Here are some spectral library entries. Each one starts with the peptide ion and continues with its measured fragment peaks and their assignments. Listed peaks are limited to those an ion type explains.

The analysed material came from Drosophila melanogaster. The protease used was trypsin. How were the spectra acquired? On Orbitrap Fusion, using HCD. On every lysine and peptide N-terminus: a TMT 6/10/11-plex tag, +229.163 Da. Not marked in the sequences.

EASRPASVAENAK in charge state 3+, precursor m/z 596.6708
141.10;55 = PA-28 internal
169.10;63 = PA internal
201.09;71 = AE internal
230.17;1000 = tag ion
238.12;168 = PAS-18 internal
256.13;109 = PAS internal
331.22;135 = a1
337.20;367 = b4(2+)
359.21;270 = b1
376.28;518 = y1
377.21;240 = b5-17(2+)
412.73;64 = b6-17(2+)
430.25;176 = b2
447.31;405 = y2
456.24;112 = b7-17(2+)
464.76;137 = b7(2+)
514.29;80 = b8(2+)
517.28;137 = b3
544.33;75 = y3-17
549.81;123 = b9(2+)
561.36;532 = y3
590.67;166 = p-18(3+)
591.00;215 = p-17(3+)
614.33;237 = b10(2+)
656.36;456 = b4-17
671.35;191 = b11(2+)
672.39;52 = y4-18
673.39;69 = b4
690.40;240 = y4
706.87;68 = b12(2+)
715.41;148 = y12(2+)
761.44;325 = y5
824.45;66 = b6-17
860.51;60 = y6
911.48;89 = b7-17
1115.63;85 = y9
P(correct): 0.99

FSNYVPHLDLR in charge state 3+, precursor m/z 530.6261
120.08;36 = Imm-F
136.08;631 = Imm-Y
158.09;27 = y1-17
175.12;135 = y1
207.12;48 = PH-28 internal
230.17;203 = tag ion
235.12;262 = PH internal
251.15;38 = HL internal
271.18;47 = y2-17
288.20;624 = y2
327.19;123 = y5(2+)
348.20;27 = PHL internal
349.24;32 = a1
366.18;52 = HLD internal
375.72;43 = y6(2+)
377.24;95 = b1
403.23;48 = y3
446.26;28 = b2-18
463.23;91 = PHLD internal
464.27;121 = b2
516.31;116 = y4
550.32;131 = a3
560.30;53 = b3-18
578.31;1000 = b3
653.37;124 = y5
713.38;374 = a4
733.40;36 = y6-17
741.37;524 = b4
750.42;609 = y6
812.45;43 = a5
840.44;94 = b5
P(correct): 0.99

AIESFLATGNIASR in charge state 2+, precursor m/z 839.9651
120.08;60 = Imm-F
158.09;49 = y1-17
175.12;192 = y1
230.17;1000 = tag ion
245.12;42 = y2-17
273.21;184 = a1
301.21;306 = b1
386.30;49 = a2
414.29;153 = b2
515.34;55 = a3
543.33;142 = b3
617.34;47 = y6
630.36;116 = b4
718.38;36 = y7
749.44;53 = a5
759.42;52 = b5-18
777.43;180 = b5
789.42;72 = y8
890.52;162 = b6
902.50;70 = y9
961.55;123 = b7
1049.57;60 = y10
1136.60;129 = y11
1233.66;52 = b10
1265.65;137 = y12
1378.73;97 = y13
P(correct): 0.99